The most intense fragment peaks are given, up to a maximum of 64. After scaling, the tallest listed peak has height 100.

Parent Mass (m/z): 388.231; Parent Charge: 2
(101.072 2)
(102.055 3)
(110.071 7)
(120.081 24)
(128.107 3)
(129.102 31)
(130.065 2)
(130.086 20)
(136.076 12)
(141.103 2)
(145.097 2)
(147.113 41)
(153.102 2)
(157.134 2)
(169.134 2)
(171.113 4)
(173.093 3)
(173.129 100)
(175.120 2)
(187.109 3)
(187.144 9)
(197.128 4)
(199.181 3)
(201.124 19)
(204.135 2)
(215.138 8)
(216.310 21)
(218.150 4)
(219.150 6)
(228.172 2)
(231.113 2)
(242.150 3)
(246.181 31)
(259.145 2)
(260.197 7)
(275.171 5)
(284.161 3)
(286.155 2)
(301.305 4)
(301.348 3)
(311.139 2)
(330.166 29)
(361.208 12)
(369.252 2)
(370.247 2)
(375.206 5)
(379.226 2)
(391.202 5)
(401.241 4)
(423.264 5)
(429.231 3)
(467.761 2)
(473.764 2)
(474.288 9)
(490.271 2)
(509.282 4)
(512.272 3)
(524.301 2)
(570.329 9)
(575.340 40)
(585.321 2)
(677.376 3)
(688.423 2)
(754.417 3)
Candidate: SLTLDVK
Confidence in the match: 0.99
Modified residues: none; Molecular formula: C34H62N8O12; Matched intensity: 65%; Bond coverage: 6 of 6; From protein: Vascular cell adhesion protein 1 (Vcam1, P29533); Species: Mus musculus; Precursor neutral mass: 774.447 Da
Annotated peaks: y1-18 at 129.102 | y1-17 at 130.086 | y1 at 147.113 | a2 at 173.129 | int LT-28 at 187.144 | int LT-18 at 197.128 | b2 at 201.124 | int LT at 215.138 | y2-18 at 228.172 | y2 at 246.181 | b3-18 at 284.161 | int TLD at 330.166 | y3 at 361.208 | parent-18^2 at 379.226 | int TLDV at 429.231 | y4 at 474.288 | b5-18 at 512.272 | y5 at 575.340 | y6 at 688.423

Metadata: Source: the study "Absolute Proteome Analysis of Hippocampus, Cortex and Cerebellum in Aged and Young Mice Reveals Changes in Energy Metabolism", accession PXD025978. The biological material was derived from Mus musculus. Experimental condition: strain: C57BL/10J; extract: SDS lysate, MED FASP LysC and trypsin digest. Protease: trypsin. Recorded with HCD fragmentation (instrument: Q Exactive HF).